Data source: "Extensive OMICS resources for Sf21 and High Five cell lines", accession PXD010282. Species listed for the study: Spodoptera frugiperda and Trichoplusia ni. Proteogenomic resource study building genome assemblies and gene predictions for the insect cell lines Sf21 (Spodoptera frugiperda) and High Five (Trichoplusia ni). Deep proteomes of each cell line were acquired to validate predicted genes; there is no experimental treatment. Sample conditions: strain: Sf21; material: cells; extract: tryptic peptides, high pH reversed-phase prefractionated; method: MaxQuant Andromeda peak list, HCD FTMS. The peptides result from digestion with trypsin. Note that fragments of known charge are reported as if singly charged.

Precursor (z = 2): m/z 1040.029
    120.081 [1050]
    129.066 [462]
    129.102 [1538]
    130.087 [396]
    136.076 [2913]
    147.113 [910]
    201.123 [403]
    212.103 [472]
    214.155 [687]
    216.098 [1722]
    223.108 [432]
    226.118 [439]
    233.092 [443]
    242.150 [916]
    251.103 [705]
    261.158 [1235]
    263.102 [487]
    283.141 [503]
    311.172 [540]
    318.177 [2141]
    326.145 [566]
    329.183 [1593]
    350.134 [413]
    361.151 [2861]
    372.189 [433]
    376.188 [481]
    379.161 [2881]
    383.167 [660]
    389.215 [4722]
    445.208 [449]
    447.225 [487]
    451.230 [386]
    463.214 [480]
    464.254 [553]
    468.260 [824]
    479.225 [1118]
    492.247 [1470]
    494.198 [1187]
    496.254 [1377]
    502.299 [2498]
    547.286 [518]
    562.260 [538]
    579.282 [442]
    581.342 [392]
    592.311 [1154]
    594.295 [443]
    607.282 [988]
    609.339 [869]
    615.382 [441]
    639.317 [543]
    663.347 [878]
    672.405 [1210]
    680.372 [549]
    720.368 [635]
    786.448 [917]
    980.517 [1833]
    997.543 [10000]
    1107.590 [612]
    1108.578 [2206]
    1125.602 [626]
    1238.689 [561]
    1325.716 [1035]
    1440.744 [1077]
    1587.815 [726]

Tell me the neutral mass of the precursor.
Using (m/z − 1.00728) × 2, the mass is 2078.043 Da.

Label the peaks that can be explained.
ion	m/z
immonium F	120.081
internal AG	129.066
y1-H2O	129.102
y1-NH3	130.087
immonium Y	136.076
y1	147.113
internal SL	201.123
internal PN	212.103
internal QL-CO	214.155
internal SQ	216.098
a2	223.108
internal QP	226.118
b2-H2O	233.092
internal QL	242.150
b2	251.103
y2	261.158
internal FD	263.102
internal SQL-H2O	311.172
y3	318.177
internal PNN	326.145
internal SQL	329.183
internal FDS	350.134
b3-H2O	361.151
y4-NH3	372.189
internal LFD	376.188
b3	379.161
internal PNNG	383.167
y4	389.215
a4	464.254
b4	492.247
internal PNNGL	496.254
y5	502.299
internal PNNGLI	609.339
y6	615.382
b5	639.317
y7	672.405
y8	786.448
y10-NH3	980.517
y10	997.543
y11-NH3	1108.578
y11	1125.602
y12	1238.689
y13	1325.716
y14	1440.744
y15	1587.815

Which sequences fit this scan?
YSQLFDSLQPNNGLIAGNK
Estimated confidence: confident

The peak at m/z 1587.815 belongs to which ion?
The annotation at m/z 1587.815 is y15, which stands for the last 15 residues (FDSLQPNNGLIAGNK), charge 1+.

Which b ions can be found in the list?
b2, b3, b4 and b5.

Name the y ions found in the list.
y1, y2, y3, y4, y5, y6, y7, y8, y10, y11, y12, y13, y14 and y15.